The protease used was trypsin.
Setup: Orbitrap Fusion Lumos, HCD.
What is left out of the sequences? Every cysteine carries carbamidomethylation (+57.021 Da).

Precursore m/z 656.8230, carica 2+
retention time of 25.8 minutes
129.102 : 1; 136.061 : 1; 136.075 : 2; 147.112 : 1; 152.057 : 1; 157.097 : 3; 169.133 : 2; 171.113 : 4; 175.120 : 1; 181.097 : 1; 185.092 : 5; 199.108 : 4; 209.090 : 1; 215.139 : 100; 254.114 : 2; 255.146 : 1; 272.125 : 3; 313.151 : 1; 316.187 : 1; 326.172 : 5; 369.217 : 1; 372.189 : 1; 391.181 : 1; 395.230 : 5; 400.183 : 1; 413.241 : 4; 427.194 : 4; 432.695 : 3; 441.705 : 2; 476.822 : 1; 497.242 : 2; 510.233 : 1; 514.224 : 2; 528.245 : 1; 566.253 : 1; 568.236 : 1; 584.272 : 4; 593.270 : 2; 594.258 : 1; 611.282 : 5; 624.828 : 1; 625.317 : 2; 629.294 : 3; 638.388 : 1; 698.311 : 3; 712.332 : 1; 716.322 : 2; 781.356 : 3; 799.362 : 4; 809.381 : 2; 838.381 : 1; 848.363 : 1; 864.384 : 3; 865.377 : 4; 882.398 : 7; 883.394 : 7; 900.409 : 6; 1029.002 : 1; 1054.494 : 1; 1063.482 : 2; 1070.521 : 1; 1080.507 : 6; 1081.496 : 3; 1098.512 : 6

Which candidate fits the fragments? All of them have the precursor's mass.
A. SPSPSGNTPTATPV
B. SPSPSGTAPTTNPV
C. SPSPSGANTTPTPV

C
The b and y ion matches total 5 for A, 4 for B and 10 for C.

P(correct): 0.99
Peak annotations: y2 +PV 215.139; y3 +T 316.187; y4 +P 413.241; b2 +SP 185.092; b3 +S 272.125; b7 584.272; b8 +N 698.311; b9 +T 799.362; b10 +T 900.409; b12 +PT 1098.512; y4-H2O 395.230; b3-H2O 254.114; b7-H2O 566.253; b9-H2O 781.356; b10-H2O 882.398; b10-NH3 883.394; b12-H2O 1080.507; b12-NH3 1081.496; a2 157.097; a12 1070.521; internal-TP-CO 171.113; internal-TP-H2O 181.097; internal-TP 199.108; internal-PSGA 313.151; internal-PSGAN 427.194; internal-PSGANT 528.245